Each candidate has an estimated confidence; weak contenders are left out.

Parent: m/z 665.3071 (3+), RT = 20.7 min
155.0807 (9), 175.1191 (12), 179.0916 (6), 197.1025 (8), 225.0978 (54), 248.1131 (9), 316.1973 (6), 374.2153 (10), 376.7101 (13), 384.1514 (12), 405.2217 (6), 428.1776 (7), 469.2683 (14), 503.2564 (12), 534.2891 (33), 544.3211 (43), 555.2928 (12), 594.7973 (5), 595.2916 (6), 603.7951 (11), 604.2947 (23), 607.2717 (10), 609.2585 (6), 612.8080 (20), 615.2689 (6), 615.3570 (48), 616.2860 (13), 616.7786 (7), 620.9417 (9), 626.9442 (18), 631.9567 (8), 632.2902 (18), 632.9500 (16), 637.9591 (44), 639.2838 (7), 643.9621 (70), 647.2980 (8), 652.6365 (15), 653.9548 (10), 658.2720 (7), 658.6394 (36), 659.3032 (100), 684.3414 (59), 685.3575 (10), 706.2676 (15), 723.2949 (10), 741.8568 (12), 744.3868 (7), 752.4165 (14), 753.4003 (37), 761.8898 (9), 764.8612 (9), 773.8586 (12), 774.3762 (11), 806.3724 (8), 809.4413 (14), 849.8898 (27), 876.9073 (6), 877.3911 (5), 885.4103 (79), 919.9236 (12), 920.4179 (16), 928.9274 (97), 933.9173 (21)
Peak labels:
659.3032  p-H2O+++
928.9274  y18++
885.4103  y17++
684.3414  y13++
225.0978  b2+
534.2891  y10++
849.8898  y16++
920.4179  y18-NH3++
175.1191  y1+
503.2564  y5+
741.8568  y14++
919.9236  y18-H2O++
155.0807  internal PG
197.1025  a2+
806.3724  y15++
Assignment: HSASQ[Deamidated]DGQDTIRGHPGSSR
ID confidence: 0.95
Modified residues: deamidation on Q5
Elemental formula: C78H124N30O32
Theoretical neutral mass: 1992.8998 Da
Matched intensity: 42%
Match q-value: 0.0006
From protein: Filaggrin (FLG, P20930)
Protein's organism: Homo sapiens

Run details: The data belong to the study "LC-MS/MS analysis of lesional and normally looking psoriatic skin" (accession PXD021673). This sample is of Homo sapiens origin. Sample details: material: healthy skin; clinical group: healthy volunteer. The protease used was trypsin. The peptide ions were fragmented by HCD; the mass spectrometer was Q Exactive.